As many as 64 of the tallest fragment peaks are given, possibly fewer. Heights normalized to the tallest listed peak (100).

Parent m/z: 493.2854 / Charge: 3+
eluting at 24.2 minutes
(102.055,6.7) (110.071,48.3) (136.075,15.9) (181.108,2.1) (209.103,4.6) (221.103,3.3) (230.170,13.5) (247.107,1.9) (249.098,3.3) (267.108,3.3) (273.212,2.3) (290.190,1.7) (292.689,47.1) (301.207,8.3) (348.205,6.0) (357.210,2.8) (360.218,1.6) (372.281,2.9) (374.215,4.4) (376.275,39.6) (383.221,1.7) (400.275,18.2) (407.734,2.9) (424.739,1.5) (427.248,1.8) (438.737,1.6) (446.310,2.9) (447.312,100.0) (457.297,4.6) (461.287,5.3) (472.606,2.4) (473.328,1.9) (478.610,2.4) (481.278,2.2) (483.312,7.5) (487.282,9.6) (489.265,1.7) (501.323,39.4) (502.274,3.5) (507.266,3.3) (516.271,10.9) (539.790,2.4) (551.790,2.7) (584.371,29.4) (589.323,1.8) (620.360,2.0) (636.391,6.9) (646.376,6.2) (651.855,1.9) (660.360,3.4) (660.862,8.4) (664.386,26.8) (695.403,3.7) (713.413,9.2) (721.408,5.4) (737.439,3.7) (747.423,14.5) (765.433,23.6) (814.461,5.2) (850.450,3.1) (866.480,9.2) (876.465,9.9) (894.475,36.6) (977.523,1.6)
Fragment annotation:
ion	m/z
imm E	102.055
imm H	110.071
imm Y	136.075
internal HA-CO	181.108
internal HA	209.103
tag ion	230.170
internal EH-H2O	249.098
internal EH	267.108
y3++	292.689
y4-H2O++	348.205
y4++	357.210
y1	376.275
y5++	407.734
y2	447.312
parent-H2O+++	487.282
b7-H2O++	507.266
b7++	516.271
b8++	551.790
y3	584.371
a4	636.391
b4-H2O	646.376
b4	664.386
y4-H2O	695.403
y4	713.413
a5	737.439
b5-H2O	747.423
b5	765.433
y5	814.461
a6	866.480
b6-H2O	876.465
b6	894.475
Peptide call: [TMT6plex]-GTYLTEHAK[TMT6plex]
P(correct): 0.50
Other candidates: [TMT6plex]-GTLYTHEAK[TMT6plex] - 0.25

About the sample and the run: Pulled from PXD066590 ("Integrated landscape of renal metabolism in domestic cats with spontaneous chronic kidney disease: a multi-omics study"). Species of origin: Felis catus. Recorded for this sample: material: kidney cortex. Digest: trypsin. The peptides were measured on Orbitrap Fusion Lumos.